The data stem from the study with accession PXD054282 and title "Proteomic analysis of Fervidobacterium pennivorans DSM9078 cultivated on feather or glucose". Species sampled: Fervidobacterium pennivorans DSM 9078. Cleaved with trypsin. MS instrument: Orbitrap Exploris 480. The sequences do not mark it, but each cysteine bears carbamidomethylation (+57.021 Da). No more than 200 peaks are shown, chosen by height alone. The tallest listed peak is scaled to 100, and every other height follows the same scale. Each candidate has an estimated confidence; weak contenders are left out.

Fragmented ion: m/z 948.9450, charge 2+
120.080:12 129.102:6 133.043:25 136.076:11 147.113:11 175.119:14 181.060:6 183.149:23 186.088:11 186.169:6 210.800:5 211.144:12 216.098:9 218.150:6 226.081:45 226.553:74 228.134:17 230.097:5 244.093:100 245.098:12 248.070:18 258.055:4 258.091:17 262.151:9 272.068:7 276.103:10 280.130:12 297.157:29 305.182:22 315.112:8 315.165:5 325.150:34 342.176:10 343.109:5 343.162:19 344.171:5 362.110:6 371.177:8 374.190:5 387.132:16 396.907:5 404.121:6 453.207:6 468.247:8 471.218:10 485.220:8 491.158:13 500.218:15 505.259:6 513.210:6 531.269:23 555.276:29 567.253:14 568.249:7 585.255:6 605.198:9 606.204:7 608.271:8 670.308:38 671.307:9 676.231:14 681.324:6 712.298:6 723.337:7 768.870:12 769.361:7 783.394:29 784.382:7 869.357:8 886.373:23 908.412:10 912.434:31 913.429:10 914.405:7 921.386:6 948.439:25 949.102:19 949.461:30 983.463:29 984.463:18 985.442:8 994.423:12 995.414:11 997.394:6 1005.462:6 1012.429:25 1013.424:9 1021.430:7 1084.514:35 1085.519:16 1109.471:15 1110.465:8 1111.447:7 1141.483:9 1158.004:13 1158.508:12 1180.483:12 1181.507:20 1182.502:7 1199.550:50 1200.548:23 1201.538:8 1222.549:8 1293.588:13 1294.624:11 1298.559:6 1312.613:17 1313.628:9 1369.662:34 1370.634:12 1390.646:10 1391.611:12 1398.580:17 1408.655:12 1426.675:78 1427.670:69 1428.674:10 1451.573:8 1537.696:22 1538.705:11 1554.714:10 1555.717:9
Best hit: ENVQGGLDTAEIDSYSAK [high]
PTMs: none
Formula: C79H125N21O33
Precursor mass error: +0.3 ppm
Explained intensity: 55%
Backbone bonds with an ion: 16 of 17
Source protein: Glucose-6-phosphate isomerase (pgi, H9UDI4)
Taxon: Fervidobacterium pennivorans
Order taken from the database: E1-N2
Fragment matches: 129.10 [y1-H2O]; 136.08 [imm. Y]; 147.11 [y1]; 186.09 [QG internal]; 216.10 [a2]; 218.15 [y2]; 226.08 [b2-H2O]; 228.13 [VQ internal]; 244.09 [b2]; 245.10 [b2 isotope]; 305.18 [y3]; 315.17 [a3]; 325.15 [b3-H2O]; 342.18 [NVQ internal]; 343.16 [b3]; 453.21 [b4-H2O]; 468.25 [y4]; 471.22 [b4]; 555.28 [y5]; 567.25 [b6-H2O]; 585.26 [b6]; 670.31 [y6]; 671.31 [y6 isotope]; 681.32 [b7-NH3]; 768.87 [y15-H2O(2+)]; 769.36 [y15-NH3(2+)]; 783.39 [y7]; 912.43 [y8]; 913.43 [y8 isotope]; 914.41 [b9]; 983.46 [y9]; 984.46 [y9 isotope]; 985.44 [b10]; 1084.51 [y10]; 1085.52 [y10 isotope]; 1181.51 [y11-H2O]; 1182.50 [y11-H2O isotope]; 1199.55 [y11]; 1200.55 [y11 isotope]; 1294.62 [y12-H2O]; 1312.61 [y12]; 1313.63 [y12 isotope]; 1369.66 [y13]; 1408.66 [y14-H2O]; 1426.68 [y14]; 1427.67 [y14 isotope]; 1428.67 [y14 2nd isotope]; 1537.70 [y15-NH3]; 1538.71 [y15-NH3 isotope]; 1554.71 [y15]; 1555.72 [y15 isotope]